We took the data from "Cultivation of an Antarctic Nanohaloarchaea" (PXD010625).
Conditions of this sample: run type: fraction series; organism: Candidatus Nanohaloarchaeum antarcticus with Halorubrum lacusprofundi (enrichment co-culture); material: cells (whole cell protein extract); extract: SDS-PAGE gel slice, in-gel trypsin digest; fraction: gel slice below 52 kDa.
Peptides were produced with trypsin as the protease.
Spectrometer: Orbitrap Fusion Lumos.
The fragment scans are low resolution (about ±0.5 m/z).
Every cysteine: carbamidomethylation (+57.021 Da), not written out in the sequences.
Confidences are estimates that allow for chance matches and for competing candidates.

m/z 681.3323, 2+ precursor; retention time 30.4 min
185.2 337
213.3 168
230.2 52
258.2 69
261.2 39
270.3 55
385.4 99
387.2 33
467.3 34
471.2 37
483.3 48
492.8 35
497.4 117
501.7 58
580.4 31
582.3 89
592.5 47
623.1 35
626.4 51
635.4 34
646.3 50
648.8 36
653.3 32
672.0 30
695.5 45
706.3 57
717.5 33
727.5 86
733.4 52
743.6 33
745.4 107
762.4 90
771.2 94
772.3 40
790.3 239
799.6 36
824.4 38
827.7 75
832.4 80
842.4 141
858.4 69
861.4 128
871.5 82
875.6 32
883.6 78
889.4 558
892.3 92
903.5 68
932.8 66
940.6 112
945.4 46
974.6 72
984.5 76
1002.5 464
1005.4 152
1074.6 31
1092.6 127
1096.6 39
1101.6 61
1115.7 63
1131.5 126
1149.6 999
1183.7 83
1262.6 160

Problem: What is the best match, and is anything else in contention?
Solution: VLGSYDTEHVLE (very strong)

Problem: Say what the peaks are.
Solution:
185.2 → a2+
213.3 → b2+
261.2 → y2+
270.3 → b3+
497.4 → y4+
626.4 → y5+
635.4 → b6+
727.5 → y6+
824.4 → y7-H2O+
842.4 → y7+
974.6 → a9+
984.5 → b9-H2O+
1002.5 → b9+
1005.4 → y8+
1074.6 → y9-H2O+
1092.6 → y9+
1101.6 → b10+
1131.5 → y10-H2O+
1149.6 → y10+
1262.6 → y11+

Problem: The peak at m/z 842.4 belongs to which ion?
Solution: m/z 842.4 = y7+; the last 7 residues (DTEHVLE), charge 1+.

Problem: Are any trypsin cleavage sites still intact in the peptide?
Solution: Count: 0.